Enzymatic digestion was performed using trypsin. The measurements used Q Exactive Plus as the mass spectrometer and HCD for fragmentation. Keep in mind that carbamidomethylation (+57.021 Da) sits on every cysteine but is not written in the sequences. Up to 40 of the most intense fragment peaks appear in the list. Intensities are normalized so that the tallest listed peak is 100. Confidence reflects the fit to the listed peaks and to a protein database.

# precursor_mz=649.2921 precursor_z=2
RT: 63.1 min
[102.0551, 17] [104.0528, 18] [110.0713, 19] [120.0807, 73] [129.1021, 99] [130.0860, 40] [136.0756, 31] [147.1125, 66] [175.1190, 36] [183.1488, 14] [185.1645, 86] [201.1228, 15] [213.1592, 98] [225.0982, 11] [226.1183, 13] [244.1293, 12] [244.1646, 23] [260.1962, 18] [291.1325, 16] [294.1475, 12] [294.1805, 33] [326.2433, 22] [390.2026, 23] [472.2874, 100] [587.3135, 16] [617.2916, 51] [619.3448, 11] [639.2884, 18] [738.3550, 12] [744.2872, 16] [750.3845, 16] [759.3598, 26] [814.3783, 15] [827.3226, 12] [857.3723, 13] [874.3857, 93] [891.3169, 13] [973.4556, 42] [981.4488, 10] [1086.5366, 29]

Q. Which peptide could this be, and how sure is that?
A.
1) [Gln->pyro-Glu]-QEDKMEM[Oxidation]LFK - good
2) [Gln->pyro-Glu]-QEDKM[Oxidation]EMLFK - speculative
The site of the modification is ambiguous.

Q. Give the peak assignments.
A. 129.1021 -> y1-H2O, 120.0807 -> immonium F, 147.1125 -> y1, 617.2916 -> parent-CH4SO²⁺, 130.0860 -> y1-NH3, 294.1805 -> y2, 104.0528 -> immonium M, 102.0551 -> immonium E, 750.3845 -> y6-CH4SO, 744.2872 -> b6, 814.3783 -> y6, 891.3169 -> b7, 827.3226 -> b7-CH4SO, 619.3448 -> y5-CH4SO

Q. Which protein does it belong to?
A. Protein transport protein Sec24C (SEC24C, P53992), residues 1054 to 1063.